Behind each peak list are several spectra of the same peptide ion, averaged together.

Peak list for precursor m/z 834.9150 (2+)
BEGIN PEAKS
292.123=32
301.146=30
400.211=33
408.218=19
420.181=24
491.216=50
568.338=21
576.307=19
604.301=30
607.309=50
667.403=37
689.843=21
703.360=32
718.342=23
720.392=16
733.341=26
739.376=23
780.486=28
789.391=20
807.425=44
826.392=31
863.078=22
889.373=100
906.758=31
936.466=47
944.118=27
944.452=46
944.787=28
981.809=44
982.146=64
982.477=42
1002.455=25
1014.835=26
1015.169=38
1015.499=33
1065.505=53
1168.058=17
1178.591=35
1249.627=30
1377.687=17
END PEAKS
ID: YQQALEESIAQNFK
Assignment confidence: 0.99
Also possible: none
Modified residues: none | Intensity explained: 44% | Order not shown by the fragments: Y1-Q2, A10-Q11, N12-K14
Ions assigned: 292.12: b2; 400.21: int. SIAQ; 408.22: y3; 420.18: b3; 491.22: b4; 576.31: a5; 604.30: b5; 607.31: y5; 703.36: y6-NH3; 720.39: y6; 733.34: b6; 807.43: y7; 826.39: p-NH3^2; 936.47: y8; 1065.51: y9; 1178.59: y10; 1249.63: y11; 1377.69: y12

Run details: The biological source of the sample is Zea mays. Fragmentation mode: CID.